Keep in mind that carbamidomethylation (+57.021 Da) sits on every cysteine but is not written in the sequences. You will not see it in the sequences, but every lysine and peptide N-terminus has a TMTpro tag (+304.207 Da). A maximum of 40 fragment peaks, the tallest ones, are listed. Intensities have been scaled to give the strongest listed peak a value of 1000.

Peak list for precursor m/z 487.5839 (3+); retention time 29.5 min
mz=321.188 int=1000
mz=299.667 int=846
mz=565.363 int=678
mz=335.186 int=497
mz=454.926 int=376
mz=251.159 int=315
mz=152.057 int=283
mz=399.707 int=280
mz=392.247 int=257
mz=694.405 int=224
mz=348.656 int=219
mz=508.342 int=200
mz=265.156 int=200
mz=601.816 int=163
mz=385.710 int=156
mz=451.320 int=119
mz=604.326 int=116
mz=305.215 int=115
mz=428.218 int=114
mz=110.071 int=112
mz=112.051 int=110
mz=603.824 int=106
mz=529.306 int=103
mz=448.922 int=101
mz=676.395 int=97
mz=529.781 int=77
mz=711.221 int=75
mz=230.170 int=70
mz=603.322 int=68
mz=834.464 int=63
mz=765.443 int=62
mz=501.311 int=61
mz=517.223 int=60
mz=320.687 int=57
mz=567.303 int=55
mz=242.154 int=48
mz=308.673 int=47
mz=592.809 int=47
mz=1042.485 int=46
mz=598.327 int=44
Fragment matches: 451.32 [y1 +K], 508.34 [y2 +G], 565.36 [y3 +G], 694.41 [y4 +E], 765.44 [y5 +A], 392.25 [b1 +S], 529.31 [b2 +H], 265.16 [b2++], 348.66 [b3++ +S(ph)], 676.40 [y4-H2O], 834.46 [y6-H3PO4], 598.33 [b3-H3PO4], 299.67 [b3-H3PO4++], 335.19 [b4-H3PO4++], 399.71 [b5-H3PO4++], 428.22 [b6-H3PO4++], 501.31 [a2], 454.93 [parent-H3PO4+++], 110.07 [immonium H], 305.22 [whole tag]
Candidates:
1) SHS(ph)AEGGK [0.99]
Mods: phosphorylation on S3; Calculated monoisotopic mass: 1459.7318 Da; Intensity explained: 61%; Backbone bonds with an ion: 7 of 7; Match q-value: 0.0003; From protein: Cyclin-dependent kinase 11B (Cdk11b, P24788); Neutral mass: 1459.730 Da

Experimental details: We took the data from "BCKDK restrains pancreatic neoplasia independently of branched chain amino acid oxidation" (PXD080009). The sample derives from Mus musculus. The proteins had been digested by trypsin. Run on Orbitrap Fusion Lumos, fragmented with HCD.